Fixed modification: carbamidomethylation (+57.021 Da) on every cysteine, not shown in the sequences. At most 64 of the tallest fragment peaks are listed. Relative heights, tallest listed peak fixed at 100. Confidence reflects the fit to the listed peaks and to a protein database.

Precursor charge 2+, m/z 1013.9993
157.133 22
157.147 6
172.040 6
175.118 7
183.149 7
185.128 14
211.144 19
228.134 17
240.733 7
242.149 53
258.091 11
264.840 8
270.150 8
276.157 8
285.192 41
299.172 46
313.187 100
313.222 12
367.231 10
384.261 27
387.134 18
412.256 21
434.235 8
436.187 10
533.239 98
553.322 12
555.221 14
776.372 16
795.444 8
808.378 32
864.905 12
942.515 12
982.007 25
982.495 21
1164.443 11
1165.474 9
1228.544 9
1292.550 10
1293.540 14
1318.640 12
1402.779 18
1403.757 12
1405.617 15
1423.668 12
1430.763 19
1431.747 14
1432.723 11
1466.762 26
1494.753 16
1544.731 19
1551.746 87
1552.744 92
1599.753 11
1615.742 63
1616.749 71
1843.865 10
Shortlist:
1) AIGAVPLIQGEYM[Oxidation]IPCEK plus a sodium ion in place of a proton (+21.982 Da), site not determined, probability 90%
Species: Homo sapiens
Measured neutral mass: 2025.984 Da
Fragment assignments: 157.133 = a2, 185.128 = b2, 228.134 = internal-GAV, 242.149 = b3, 276.157 = y2, 285.192 = a4, 299.172 = internal-IQG, 313.187 = b4, 384.261 = a5, 387.134 = internal-PCE, 412.256 = b5, 436.187 = y3, 533.239 = y4, 808.378 = y13++, 982.007 = precursor-CH4SO++, 1405.617 = y11, 1430.763 = b14-CH4SO, 1466.762 = a14, 1494.753 = b14, 1551.746 = y13-CH4SO, 1552.744 = y13-CH4SO isotope, 1615.742 = y13, 1616.749 = y13 isotope

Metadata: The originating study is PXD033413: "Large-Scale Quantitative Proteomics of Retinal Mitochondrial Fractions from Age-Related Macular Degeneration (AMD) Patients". The sample is from Homo sapiens. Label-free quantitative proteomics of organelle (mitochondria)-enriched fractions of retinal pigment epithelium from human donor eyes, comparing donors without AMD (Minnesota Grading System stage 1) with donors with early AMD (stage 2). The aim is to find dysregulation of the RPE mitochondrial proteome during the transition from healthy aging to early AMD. Digested with trypsin. Mass spectrometer: Orbitrap Fusion Lumos.